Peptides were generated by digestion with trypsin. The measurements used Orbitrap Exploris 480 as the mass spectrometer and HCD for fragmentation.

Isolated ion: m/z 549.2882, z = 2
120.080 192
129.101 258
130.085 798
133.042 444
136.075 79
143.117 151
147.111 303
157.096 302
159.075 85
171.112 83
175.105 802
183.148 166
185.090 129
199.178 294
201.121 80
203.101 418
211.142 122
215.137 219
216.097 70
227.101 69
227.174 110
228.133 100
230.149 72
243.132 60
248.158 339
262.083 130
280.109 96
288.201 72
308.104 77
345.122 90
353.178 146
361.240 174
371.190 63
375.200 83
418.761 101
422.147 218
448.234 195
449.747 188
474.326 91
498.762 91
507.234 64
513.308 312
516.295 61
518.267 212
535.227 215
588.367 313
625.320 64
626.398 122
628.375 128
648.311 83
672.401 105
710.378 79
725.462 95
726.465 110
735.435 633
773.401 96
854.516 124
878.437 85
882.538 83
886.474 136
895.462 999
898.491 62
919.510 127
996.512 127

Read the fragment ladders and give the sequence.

Precursor m/z 549.2882 at 2+ works out to 1096.562 Da neutral mass.

The y series goes from the C-terminus, and its starting value is water plus a proton (19.018):
y1 147.111: +128.093 = K
y2 248.158: +101.047 = T
y3 361.240: +113.082 = L/I
y4 474.326: +113.086 = L/I
y5 588.367: +114.041 = N
y6 735.435: +147.068 = F
y7 895.462: +160.027 = C(+57.02)
y8 996.512: +101.050 = T
Last y ion to whole peptide (MH+): 101.06 = T

Match = TTC(cam)FNLLTK, mass (calc.) = 1096.559 Da. Telling L from I takes more than these masses.

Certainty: confident
Peaks accounted for:
m/z 147.11: y1 +K
m/z 248.16: y2 +T
m/z 361.24: y3 +L
m/z 474.33: y4 +L
m/z 588.37: y5 +N
m/z 735.44: y6 +F
m/z 895.46: y7 +C(cam)
m/z 448.23: y7++
m/z 996.51: y8 +T
m/z 498.76: y8++
m/z 203.10: b2 +TT
m/z 129.10: y1-H2O
m/z 130.09: y1-NH3
m/z 230.15: y2-H2O
m/z 878.44: y7-NH3
m/z 185.09: b2-H2O
m/z 345.12: b3-H2O
m/z 175.11: a2
m/z 199.18: internal-LL-CO
m/z 215.14: internal-LT
m/z 227.17: internal-LL
m/z 228.13: internal-NL
m/z 262.08: internal-TC(cam)
m/z 280.11: internal-C(cam)F-CO
m/z 308.10: internal-C(cam)F
m/z 375.20: internal-FNL
m/z 422.15: internal-C(cam)FN
m/z 535.23: internal-C(cam)FNL
m/z 120.08: imm. F
m/z 133.04: imm. C(cam)